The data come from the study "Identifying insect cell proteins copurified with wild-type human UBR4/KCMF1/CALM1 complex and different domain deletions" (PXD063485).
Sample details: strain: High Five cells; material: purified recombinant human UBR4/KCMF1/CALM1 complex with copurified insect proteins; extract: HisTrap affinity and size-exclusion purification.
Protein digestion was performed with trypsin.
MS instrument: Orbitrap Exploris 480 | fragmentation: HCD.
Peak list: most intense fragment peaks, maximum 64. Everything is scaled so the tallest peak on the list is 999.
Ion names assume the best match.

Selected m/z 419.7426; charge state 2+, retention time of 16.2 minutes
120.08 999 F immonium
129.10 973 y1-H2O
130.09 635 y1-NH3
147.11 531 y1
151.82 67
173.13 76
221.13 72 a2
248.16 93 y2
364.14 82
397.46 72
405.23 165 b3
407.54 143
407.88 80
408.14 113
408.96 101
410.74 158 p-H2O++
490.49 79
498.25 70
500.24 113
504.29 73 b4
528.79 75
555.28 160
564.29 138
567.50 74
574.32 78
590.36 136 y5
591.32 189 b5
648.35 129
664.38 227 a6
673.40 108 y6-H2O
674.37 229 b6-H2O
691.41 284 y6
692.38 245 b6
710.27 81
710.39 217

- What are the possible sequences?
  FTRVSTK, probability 0.98

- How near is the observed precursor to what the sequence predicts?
  The expected m/z is 419.7427, making the error -0.2 ppm.